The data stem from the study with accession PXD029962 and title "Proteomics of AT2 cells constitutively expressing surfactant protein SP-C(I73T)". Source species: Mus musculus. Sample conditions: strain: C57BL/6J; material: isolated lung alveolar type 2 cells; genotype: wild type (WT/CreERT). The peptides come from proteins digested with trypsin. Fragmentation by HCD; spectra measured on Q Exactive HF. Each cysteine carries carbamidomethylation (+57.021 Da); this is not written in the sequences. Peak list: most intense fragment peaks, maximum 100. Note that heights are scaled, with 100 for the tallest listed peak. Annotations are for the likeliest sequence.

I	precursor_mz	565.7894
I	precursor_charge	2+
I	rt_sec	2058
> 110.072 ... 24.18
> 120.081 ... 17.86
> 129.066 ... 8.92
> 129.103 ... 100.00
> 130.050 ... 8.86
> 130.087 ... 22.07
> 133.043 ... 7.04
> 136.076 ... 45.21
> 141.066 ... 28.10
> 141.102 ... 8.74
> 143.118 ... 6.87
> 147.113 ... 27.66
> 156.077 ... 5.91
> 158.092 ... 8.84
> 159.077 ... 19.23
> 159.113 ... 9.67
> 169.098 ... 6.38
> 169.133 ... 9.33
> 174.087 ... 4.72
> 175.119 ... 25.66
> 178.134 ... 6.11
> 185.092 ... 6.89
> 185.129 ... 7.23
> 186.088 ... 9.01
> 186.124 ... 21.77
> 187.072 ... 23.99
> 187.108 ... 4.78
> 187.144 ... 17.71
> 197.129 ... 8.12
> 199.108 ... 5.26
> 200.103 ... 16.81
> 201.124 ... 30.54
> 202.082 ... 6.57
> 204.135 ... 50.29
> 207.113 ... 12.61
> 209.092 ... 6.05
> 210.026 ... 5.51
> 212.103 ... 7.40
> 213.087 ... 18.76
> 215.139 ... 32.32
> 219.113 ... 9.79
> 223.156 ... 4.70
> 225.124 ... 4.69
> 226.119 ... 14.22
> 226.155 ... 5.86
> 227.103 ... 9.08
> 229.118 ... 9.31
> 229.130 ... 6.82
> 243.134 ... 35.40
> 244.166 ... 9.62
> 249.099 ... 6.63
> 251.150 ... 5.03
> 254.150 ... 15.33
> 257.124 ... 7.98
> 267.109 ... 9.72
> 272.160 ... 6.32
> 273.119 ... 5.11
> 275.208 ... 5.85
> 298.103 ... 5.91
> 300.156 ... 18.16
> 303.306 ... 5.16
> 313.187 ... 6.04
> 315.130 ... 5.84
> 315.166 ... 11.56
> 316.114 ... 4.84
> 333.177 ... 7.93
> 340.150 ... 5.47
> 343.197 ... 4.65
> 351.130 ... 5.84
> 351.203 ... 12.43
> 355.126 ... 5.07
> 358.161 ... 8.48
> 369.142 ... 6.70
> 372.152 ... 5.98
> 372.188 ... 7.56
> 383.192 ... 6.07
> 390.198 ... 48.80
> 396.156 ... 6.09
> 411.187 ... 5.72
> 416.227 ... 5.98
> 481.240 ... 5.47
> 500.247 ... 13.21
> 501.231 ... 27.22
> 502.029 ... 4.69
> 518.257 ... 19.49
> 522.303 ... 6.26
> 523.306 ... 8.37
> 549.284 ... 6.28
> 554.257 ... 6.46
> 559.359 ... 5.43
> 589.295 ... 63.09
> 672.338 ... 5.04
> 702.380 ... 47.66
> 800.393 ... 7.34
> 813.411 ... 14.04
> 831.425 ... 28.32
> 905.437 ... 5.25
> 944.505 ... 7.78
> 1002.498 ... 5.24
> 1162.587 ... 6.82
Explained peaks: 147.113 y1 +K | 204.135 y2 +G | 333.177 y3 +E | 390.198 y4 +G | 518.257 y5 +Q | 589.295 y6 +A | 702.380 y7 +L | 831.425 y8 +E | 944.505 y9 +L | 187.072 b2 +AD | 300.156 b3 +L | 129.103 y1-H2O | 130.087 y1-NH3 | 186.124 y2-H2O | 187.108 y2-NH3 | 315.166 y3-H2O | 372.188 y4-H2O | 500.247 y5-H2O | 501.231 y5-NH3 | 813.411 y8-H2O | 411.187 b4-H2O | 159.077 a2 | 272.160 a3 | 257.124 AQG internal | 313.187 LAQ internal | 315.130 QGE internal | 340.150 DLE-H2O internal | 358.161 DLE internal | 372.152 QGEG internal
Candidates, best first:
  ADLELAQGEGK, very strong, 99%
PTMs: none
Monoisotopic mass: 1129.5615 Da
Error: +2.4 ppm
From protein: Pericentrin (Pcnt, P48725)
Order not fixed by the main ion series: A1-D2